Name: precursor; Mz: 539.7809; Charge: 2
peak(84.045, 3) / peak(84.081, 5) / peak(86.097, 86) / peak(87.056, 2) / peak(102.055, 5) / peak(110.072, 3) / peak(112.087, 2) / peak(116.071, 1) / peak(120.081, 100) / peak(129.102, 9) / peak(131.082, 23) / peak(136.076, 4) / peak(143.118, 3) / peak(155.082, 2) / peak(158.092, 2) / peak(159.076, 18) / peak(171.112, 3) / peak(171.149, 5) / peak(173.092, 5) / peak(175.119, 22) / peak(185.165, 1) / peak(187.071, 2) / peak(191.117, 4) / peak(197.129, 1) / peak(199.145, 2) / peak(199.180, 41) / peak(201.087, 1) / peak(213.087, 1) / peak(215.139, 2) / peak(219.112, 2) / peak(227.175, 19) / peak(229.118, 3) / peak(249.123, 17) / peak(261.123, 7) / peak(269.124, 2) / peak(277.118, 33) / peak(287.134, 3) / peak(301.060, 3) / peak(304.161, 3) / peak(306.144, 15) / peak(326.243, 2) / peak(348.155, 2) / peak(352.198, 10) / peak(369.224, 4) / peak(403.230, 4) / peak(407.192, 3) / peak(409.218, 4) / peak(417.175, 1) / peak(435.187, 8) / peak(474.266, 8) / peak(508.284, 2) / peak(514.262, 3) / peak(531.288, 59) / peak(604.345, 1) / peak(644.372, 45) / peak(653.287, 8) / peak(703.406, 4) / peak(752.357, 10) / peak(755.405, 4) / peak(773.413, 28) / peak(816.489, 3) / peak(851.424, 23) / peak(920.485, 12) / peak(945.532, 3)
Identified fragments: 175.119 is y1+, 304.161 is y2+, 403.230 is y3+, 474.266 is y4+, 531.288 is y5+, 644.372 is y6+, 773.413 is y7+, 920.485 is y8+, 159.076 is b2+, 306.144 is b3+, 435.187 is b4+, 158.092 is y1-NH3+, 287.134 is y2-NH3+, 514.262 is y5-NH3+, 755.405 is y7-H2O+, 417.175 is b4-H2O+, 131.082 is a2+, 407.192 is a4+, 143.118 is int IG-CO, 171.112 is int IG, 191.117 is int AF-CO, 219.112 is int AF, 229.118 is int VE, 249.123 is int FE-CO, 277.118 is int FE, 348.155 is int AFE, 84.045 is E-H2O immonium, 86.097 is L/I immonium, 102.055 is E immonium, 112.087 is R-NH3 immonium, 120.081 is F immonium
Ranked matches:
1. SAFEIGAVER	near certain, 99%
Modified residues: none
Chemical formula: C47H75N13O16
Calculated monoisotopic mass: 1077.5455 Da
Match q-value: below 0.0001
Protein: Protein-glutamate methylesterase/protein-glutamine glutaminase 1 (cheB1, O87717)
Apparently also in the isolation window: LIVVDEAYR [z=2] - 227.175 is b2+, 326.243 is b3+, 409.218 is y3+, 653.287 is y5+, 752.357 is y6+, 851.424 is y7+

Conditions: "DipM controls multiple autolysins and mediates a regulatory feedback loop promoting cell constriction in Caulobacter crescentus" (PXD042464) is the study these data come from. Species sampled: Caulobacter vibrioides. Sample conditions: strain: NA1000 derivative; material: cells; extract: anti-FLAG co-immunoprecipitation after formaldehyde crosslinking. Cleavage enzyme: trypsin. Spectra were recorded on Q Exactive Plus using HCD fragmentation.